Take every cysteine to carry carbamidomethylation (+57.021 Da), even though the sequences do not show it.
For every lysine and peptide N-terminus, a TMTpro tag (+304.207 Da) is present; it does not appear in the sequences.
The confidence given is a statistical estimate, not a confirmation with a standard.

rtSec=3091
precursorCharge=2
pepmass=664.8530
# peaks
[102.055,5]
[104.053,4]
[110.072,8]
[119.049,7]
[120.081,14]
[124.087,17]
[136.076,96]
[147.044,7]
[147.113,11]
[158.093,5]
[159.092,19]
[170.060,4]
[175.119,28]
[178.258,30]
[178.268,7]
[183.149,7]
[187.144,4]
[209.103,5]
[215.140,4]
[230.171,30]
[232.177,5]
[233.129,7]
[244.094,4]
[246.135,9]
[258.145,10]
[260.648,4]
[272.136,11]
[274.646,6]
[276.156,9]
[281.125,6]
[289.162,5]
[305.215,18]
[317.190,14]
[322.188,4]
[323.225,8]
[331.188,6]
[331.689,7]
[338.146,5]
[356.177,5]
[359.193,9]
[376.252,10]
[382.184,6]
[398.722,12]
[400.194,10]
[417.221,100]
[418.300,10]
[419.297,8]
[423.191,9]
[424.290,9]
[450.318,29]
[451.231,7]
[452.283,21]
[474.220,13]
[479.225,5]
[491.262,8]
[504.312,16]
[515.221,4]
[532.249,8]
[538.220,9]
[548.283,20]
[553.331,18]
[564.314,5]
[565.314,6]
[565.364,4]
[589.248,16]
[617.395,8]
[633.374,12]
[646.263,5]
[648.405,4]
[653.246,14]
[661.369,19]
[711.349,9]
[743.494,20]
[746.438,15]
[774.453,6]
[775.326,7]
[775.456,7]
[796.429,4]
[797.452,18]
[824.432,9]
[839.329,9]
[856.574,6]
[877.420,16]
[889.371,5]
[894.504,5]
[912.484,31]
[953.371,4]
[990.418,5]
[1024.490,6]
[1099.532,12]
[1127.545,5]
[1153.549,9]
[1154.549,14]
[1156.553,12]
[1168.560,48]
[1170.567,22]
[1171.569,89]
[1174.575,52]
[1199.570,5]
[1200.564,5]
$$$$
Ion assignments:
| m/z | ion |
|---|---|
| 175.119 | y1 |
| 289.162 | y2 |
| 417.221 | y3 |
| 532.249 | y4 |
| 877.420 | y7 |
| 452.283 | b1 |
| 553.331 | b2 |
| 797.452 | b4 |
| 912.484 | b5 |
| 158.093 | y1-NH3 |
| 272.136 | y2-NH3 |
| 400.194 | y3-NH3 |
| 515.221 | y4-NH3 |
| 646.263 | y5-NH3 |
| 648.405 | b3-H2O |
| 424.290 | a1 |
| 104.053 | immonium M |
| 120.081 | immonium F |
| 305.215 | cleaved tag |
Assignment: FTIMDQNR
Est. probability: 99%
Also possible: nothing close
Mods: only the fixed ones | Elemental formula: C51[13C]7H94N14[15N]2O17S | Share of listed intensity explained: 25% | Specificity: one end was not made by the enzyme

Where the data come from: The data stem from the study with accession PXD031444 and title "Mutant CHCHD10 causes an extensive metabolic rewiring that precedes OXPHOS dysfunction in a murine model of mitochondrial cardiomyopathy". Source species: Mus musculus. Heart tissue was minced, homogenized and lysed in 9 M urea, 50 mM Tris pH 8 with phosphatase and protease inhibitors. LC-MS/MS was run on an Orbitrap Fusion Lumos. Sample details: material: heart. Peptides were produced with trypsin as the protease. Instrument and fragmentation method: Orbitrap Fusion Lumos, HCD.